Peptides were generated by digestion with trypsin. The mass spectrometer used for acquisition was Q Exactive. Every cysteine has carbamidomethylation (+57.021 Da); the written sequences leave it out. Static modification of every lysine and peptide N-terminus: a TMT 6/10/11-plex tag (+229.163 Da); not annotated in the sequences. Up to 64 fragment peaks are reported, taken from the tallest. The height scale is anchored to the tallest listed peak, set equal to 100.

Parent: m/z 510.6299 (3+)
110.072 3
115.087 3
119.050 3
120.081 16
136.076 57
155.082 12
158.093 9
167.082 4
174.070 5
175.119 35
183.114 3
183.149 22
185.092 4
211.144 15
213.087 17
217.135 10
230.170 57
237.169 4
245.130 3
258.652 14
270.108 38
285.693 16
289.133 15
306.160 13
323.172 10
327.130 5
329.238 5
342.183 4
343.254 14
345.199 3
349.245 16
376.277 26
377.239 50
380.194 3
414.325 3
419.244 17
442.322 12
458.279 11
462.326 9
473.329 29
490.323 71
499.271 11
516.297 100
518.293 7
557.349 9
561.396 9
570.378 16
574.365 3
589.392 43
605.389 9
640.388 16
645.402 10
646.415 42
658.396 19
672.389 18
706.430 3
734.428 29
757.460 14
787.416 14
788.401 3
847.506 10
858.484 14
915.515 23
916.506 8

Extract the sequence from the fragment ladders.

A neutral mass of 1528.868 Da follows from the precursor at m/z 510.6299 with charge 3+.

Starting from water plus a proton (19.018), the y series reads from the C-terminus:
y1 175.119: +156.101 = R
y2 306.160: +131.041 = M
y3 419.244: +113.084 = L/I
y4 516.297: +97.053 = P
y 672.389: +156.092 = a gap consistent with R, or G + V
y 787.416: +115.027 = D
The whole peptide (MH+) lies 742.46 above the last y ion, matching a stretch that the mass alone does not identify

For the b series, read from the N-terminus and start from a proton (1.007):
b1 377.239: +376.232 = F with the terminal +229.16
b2 490.323: +113.084 = L/I
b3 589.392: +99.069 = V
b4 646.415: +57.023 = G
b 915.515: +269.100 = a stretch that the mass alone does not identify

Across the two ladders, b 646.415 to the complement of y 787.416: 97.05 = P
Across the two ladders, b 915.515 to the complement of y 672.389: 57.02 = G
Across the two ladders, b 915.515 to the complement of y 516.297: 99.07 = V

The matching peptide is FLVGPDGVPLMR; 1528.864 Da is its calculated mass. The masses do not tell L from I, so that choice is not read from the ladders.

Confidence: 99%
Fragment matches:
y1: 175.119
y2: 306.160
y3: 419.244
y4: 516.297
y4^2+: 258.652
y6: 672.389
y7: 787.416
b1: 377.239
b2: 490.323
b3: 589.392
b4: 646.415
b7: 915.515
y1-NH3: 158.093
y2-NH3: 289.133
y4-NH3: 499.271
a1: 349.245
a2: 462.326
a3: 561.396
internal GP: 155.082
internal PL-CO: 183.149
internal PD-CO: 185.092
internal PL: 211.144
internal PD: 213.087
internal GPD: 270.108
internal GPDG: 327.130
internal PLM: 342.183
imm F: 120.081
whole tag: 230.170